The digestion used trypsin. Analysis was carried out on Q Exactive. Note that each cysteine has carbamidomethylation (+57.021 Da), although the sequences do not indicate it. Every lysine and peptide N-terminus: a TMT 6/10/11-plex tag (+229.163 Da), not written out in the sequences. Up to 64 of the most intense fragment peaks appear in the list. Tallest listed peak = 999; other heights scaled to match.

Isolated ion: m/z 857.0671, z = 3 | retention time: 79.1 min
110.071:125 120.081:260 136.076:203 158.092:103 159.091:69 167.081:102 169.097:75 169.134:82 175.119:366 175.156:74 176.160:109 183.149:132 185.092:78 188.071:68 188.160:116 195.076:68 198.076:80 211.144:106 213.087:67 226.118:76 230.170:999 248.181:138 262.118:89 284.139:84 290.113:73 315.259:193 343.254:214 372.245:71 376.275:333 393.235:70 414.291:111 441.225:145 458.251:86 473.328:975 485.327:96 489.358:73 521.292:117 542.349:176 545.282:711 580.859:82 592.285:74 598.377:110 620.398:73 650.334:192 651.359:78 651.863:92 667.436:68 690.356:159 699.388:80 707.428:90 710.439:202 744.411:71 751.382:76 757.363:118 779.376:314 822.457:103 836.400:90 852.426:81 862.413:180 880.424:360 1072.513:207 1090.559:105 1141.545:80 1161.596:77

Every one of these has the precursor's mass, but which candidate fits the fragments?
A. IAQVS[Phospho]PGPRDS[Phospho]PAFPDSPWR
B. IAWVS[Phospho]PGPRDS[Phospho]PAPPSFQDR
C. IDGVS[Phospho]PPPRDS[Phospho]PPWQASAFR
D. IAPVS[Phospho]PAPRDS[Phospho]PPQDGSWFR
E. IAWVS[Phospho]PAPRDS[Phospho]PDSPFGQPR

The answer is IAQVS[Phospho]PGPRDS[Phospho]PAFPDSPWR, option A. Matched b and y ions by option: 8 for A, 3 for B, 3 for C, 3 for D and 3 for E.

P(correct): 99%
Interpreted peaks: immonium F at 120.081; y1-NH3 at 158.092; immonium W at 159.091; y1 at 175.119; cleaved tag at 230.170; a1 at 315.259; b1 at 343.254; b2 at 414.291; y3-NH3 at 441.225; y3 at 458.251; b3 at 542.349; y4 at 545.282; b5-H3PO4 at 710.439; y6 at 757.363; y9 at 1072.513; y10-H3PO4 at 1141.545